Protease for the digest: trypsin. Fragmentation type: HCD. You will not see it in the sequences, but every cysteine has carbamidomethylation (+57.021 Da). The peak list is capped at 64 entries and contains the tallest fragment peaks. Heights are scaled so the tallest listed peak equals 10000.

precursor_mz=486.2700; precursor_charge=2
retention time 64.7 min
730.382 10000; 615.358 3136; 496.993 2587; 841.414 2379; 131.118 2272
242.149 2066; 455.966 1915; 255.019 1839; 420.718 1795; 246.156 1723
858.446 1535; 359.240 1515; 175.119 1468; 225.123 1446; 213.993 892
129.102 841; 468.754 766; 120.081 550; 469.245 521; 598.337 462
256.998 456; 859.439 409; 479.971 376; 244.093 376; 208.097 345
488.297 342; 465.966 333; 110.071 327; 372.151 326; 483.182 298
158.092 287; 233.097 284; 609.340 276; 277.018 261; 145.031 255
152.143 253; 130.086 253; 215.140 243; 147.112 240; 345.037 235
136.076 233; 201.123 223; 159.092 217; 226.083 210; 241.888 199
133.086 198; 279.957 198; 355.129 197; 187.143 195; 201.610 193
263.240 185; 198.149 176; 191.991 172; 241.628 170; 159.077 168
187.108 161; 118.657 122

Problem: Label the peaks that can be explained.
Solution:
175.119: y(1) +R
246.156: y(2) +A
359.240: y(3) +L
615.358: y(5) +QQ
730.382: y(6) +D
858.446: y(7) +Q
242.149: b(2) +LQ
158.092: y(1)-NH3
598.337: y(5)-NH3
841.414: y(7)-NH3
420.718: y(7)-H2O++
225.123: b(2)-NH3
244.093: internal-QD
372.151: internal-QDQ

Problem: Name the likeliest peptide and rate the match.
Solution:
- LQDQQLAR (prob. 0.99)